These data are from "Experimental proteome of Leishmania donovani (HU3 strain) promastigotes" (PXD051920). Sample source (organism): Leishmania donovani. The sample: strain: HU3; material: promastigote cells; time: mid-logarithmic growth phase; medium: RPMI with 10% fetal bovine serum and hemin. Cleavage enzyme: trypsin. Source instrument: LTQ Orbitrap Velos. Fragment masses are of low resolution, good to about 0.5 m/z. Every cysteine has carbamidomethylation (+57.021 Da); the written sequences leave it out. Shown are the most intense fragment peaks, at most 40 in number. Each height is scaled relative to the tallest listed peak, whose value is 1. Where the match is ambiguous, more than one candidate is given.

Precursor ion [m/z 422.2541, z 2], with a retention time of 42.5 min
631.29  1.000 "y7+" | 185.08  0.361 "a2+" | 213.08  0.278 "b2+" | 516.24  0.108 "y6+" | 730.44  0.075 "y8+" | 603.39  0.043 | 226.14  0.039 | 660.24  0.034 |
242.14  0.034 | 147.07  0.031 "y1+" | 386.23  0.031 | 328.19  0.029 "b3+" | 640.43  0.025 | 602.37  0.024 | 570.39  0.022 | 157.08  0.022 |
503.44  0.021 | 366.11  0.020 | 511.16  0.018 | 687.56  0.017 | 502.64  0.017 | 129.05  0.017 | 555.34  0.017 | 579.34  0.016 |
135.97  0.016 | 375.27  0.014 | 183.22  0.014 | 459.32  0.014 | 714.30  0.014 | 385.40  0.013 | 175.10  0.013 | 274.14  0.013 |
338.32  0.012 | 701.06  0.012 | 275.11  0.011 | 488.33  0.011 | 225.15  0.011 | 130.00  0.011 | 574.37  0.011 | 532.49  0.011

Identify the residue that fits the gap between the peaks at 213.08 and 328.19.
The gap equals 115.11 and corresponds to aspartate (D), which has a residue mass of 115.03.

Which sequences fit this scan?
IVDGALGAK
ID confidence: 99%

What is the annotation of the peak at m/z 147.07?
m/z 147.07 is due to y1+, that is, the last residue (K), charge 1+.

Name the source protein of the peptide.
Dihydrolipoamide acetyltransferase component of pyruvate dehydrogenase complex (LDBPK_362790, E9BTY8), residues 438 to 446; number of other genes with the same peptide: 2.